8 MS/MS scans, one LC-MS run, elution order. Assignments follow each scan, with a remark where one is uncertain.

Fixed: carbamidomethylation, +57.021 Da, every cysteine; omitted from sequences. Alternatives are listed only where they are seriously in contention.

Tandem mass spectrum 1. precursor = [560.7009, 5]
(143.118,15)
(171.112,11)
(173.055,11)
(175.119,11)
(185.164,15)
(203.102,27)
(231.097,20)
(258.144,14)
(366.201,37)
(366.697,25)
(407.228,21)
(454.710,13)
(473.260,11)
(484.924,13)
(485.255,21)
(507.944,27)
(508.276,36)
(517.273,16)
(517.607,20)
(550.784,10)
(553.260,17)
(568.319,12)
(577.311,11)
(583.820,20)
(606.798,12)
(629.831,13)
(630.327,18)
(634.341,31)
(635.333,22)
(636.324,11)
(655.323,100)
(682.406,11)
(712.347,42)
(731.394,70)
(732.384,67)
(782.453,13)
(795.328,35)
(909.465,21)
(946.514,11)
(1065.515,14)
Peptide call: TEEQGIPRPLHPPPPPPVQPPQHPR at M+1
Assignment confidence: weak
Close rivals: TEEQGIPRPLHPPPPPPVQ(+0.98)PPQHPR (weak)
Fragment matches under the best match: 175.119 y1 | 634.341 y5 | 731.394 y6 | 366.201 y6^2 | 231.097 b2 | 629.831 b11^2 | 484.924 b13^3 | 517.273 b14^3 | 203.102 a2 | 485.255 b13^3+i | 517.607 b14^3+i | 630.327 b11^2+i

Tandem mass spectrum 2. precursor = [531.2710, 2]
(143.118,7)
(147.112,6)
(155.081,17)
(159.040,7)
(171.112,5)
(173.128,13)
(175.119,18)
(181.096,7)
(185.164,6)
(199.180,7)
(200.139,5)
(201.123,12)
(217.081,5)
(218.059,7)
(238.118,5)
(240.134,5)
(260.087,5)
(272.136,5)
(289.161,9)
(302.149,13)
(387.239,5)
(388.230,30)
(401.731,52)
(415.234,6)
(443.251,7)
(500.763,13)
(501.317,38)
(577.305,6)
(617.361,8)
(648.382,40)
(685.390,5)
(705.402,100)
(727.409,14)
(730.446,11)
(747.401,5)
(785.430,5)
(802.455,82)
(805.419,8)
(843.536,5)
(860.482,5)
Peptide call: (+43.01)-DTPGFIVNR
Assignment confidence: very strong
Close rivals: -
Chemical formula: C46H72N14O15; Mass error: -2.6 ppm; Cleavages seen: 8 of 8
Fragment matches: 175.119 y1 | 289.161 y2 | 388.230 y3 | 501.317 y4 | 648.382 y5 | 705.402 y6 | 802.455 y7 | 401.731 y7^2 | 159.040 b1 | 260.087 b2 | 272.136 y2-17 | 785.430 y7-17 | 443.251 y8-18^2 | 155.081 int(PG) | 302.149 int(PGF) | 415.234 int(PGFI)

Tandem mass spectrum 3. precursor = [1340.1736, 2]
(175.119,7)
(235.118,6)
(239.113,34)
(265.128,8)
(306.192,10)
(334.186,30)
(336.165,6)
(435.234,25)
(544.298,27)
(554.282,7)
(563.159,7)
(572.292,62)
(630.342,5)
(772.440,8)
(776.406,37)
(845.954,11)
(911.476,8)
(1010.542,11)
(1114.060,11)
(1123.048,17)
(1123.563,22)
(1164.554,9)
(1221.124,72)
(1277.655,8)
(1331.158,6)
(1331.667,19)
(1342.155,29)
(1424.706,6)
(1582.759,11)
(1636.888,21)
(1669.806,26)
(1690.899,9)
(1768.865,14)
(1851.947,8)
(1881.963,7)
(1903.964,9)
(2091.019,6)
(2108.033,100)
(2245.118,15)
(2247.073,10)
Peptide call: THPVHPELVSGTFLCLDCQTVIR
Assignment confidence: very strong
Close rivals: -
Chemical formula: C117H187N33O35S2; Mass error: +0.7 ppm; Cleavages seen: 13 of 22
Fragment matches: 175.119 y1 | 776.406 y6 | 1164.554 y9 | 1277.655 y10 | 1424.706 y11 | 1582.759 y13 | 1669.806 y14 | 1768.865 y15 | 1881.963 y16 | 2108.033 y18 | 2245.118 y19 | 1123.048 y19^2 | 1221.124 y21^2 | 239.113 b2 | 336.165 b3 | 435.234 b4 | 572.292 b5 | 911.476 b8 | 1010.542 b9 | 1903.964 b17 | 2091.019 y18-17 | 1114.060 y19-18^2 | 554.282 b5-18 | 544.298 a5 | 1331.158 precursor-18^2 | 1331.667 precursor-17^2 | 235.118 int(HP) | 334.186 int(HPV)

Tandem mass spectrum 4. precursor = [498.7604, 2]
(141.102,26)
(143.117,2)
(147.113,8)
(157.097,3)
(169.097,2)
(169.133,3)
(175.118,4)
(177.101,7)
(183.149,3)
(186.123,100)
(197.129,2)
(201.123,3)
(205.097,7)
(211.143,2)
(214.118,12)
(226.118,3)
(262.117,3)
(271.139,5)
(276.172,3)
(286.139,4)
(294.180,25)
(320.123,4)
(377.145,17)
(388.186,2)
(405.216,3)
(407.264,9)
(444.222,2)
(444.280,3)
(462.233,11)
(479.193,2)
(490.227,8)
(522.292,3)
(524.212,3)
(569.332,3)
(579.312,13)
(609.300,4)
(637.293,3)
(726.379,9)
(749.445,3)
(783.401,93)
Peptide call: (+43.01)-GIGFGDIFK
Assignment confidence: very strong
Close rivals: -
Chemical formula: C47H69N11O13; Mass error: -1.4 ppm; Cleavages seen: 7 of 8
Fragment matches: 147.113 y1 | 294.180 y2 | 407.264 y3 | 522.292 y4 | 579.312 y5 | 726.379 y6 | 783.401 y7 | 214.118 b2 | 271.139 b3 | 276.172 y2-18 | 186.123 a2 | 177.101 int(GF-28) | 205.097 int(GF) | 262.117 int(GFG) | 286.139 int(GDI) | 320.123 int(FGD) | 377.145 int(GFGD)

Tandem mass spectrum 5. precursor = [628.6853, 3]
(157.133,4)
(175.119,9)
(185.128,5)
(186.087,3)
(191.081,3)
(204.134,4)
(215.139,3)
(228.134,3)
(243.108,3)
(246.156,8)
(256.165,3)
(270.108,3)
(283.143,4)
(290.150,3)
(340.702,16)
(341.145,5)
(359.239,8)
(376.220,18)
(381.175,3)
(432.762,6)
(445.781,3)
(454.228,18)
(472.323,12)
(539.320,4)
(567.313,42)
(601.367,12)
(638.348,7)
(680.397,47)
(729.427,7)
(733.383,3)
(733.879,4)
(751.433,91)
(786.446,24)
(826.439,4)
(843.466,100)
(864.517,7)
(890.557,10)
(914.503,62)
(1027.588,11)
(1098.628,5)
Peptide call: (+42.01)-M(+15.99)ADAIILAIAGGQELLAR
Assignment confidence: strong
Close rivals: -
Chemical formula: C82H142N22O26S; Mass error: +8.2 ppm; Cleavages seen: 11 of 17
Fragment matches: 175.119 y1 | 246.156 y2 | 359.239 y3 | 472.323 y4 | 601.367 y5 | 729.427 y6 | 786.446 y7 | 843.466 y8 | 914.503 y9 | 1027.588 y10 | 1098.628 y11 | 826.439 y8-17 | 157.133 int(AI-28) | 185.128 int(AI) | 186.087 int(GQ) | 243.108 int(GGQ) | 256.165 int(AIA)

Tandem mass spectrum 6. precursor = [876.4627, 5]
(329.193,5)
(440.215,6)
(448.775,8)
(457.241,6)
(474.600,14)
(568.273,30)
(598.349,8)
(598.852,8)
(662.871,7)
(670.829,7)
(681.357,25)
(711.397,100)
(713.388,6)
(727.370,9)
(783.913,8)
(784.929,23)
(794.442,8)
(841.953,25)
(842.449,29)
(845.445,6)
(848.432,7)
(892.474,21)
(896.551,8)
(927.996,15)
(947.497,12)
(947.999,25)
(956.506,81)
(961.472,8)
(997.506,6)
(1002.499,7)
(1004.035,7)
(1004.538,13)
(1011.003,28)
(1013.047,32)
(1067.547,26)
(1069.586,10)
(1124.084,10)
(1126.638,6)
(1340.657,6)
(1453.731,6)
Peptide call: QTINQLLAEMDGFK(+42.01)PNEGVIIIGATNFPEALDNALIRPGR
Assignment confidence: strong
Close rivals: -
Chemical formula: C194H313N53O60S; Mass error: -0.5 ppm; Cleavages seen: 13 of 39
Fragment matches: 329.193 y3 | 896.551 y8 | 448.775 y8^2 | 598.349 y11^2 | 662.871 y12^2 | 711.397 y13^2 | 474.600 y13^3 | 784.929 y14^2 | 841.953 y15^2 | 892.474 y16^2 | 927.996 y17^2 | 956.506 y18^2 | 1013.047 y19^2 | 1069.586 y20^2 | 457.241 b4 | 947.497 y18-18^2 | 947.999 y18-17^2 | 1004.035 y19-18^2 | 1004.538 y19-17^2 | 440.215 b4-17 | 568.273 b5-17 | 681.357 b6-17 | 794.442 b7-17 | 598.852 y11^2+i | 842.449 y15^2+i

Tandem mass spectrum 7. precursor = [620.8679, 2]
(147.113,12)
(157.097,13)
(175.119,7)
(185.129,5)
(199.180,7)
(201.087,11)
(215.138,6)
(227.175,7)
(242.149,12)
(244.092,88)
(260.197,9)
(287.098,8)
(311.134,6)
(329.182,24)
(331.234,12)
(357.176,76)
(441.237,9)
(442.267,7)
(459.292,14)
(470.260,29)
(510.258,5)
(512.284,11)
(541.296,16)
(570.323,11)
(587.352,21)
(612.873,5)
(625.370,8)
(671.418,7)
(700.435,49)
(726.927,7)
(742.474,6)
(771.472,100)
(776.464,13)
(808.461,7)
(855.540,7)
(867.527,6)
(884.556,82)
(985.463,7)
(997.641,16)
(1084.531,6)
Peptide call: (+43.01)-AEILALQQALK
Assignment confidence: very strong
Close rivals: -
Chemical formula: C55H97N15O17; Mass error: +2.1 ppm; Cleavages seen: 9 of 10
Fragment matches: 147.113 y1 | 260.197 y2 | 331.234 y3 | 459.292 y4 | 587.352 y5 | 700.435 y6 | 771.472 y7 | 884.556 y8 | 997.641 y9 | 244.092 b2 | 357.176 b3 | 470.260 b4 | 541.296 b5 | 442.267 y4-17 | 570.323 y5-17 | 867.527 y8-17 | 329.182 a3 | 185.129 int(LA) | 199.180 int(IL-28) | 227.175 int(IL) | 242.149 int(LQ)

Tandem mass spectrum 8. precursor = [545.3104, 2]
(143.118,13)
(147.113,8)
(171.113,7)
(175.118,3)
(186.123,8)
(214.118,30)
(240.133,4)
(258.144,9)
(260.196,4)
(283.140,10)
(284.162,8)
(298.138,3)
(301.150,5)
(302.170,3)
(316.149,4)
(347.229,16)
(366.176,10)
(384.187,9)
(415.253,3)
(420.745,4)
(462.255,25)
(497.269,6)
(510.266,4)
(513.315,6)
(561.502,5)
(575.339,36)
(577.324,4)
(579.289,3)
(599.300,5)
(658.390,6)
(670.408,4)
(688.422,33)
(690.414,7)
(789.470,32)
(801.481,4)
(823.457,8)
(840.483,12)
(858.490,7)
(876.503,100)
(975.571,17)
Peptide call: (+43.01)-AVSTLIDSLK
Assignment confidence: very strong
Close rivals: -
Chemical formula: C47H84N12O17; Mass error: -1.4 ppm; Cleavages seen: 9 of 9
Fragment matches: 147.113 y1 | 260.196 y2 | 347.229 y3 | 462.255 y4 | 575.339 y5 | 688.422 y6 | 789.470 y7 | 876.503 y8 | 975.571 y9 | 214.118 b2 | 301.150 b3 | 670.408 y6-18 | 858.490 y8-18 | 283.140 b3-18 | 384.187 b4-18 | 497.269 b5-18 | 186.123 a2 | 284.162 int(STL-18) | 298.138 int(IDS-18) | 302.170 int(STL) | 316.149 int(IDS) | 415.253 int(STLI)

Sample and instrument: Taxon: Homo sapiens. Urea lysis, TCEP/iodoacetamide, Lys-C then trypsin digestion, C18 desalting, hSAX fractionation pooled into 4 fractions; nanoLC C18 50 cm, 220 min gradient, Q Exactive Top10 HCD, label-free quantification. Experimental condition: strain: NB4; material: cells; medium: RPMI-1640; method: label-free nanoLC-MS/MS, Q Exactive, Top10 HCD. Digestion enzyme: trypsin. How were the ions fragmented? By HCD.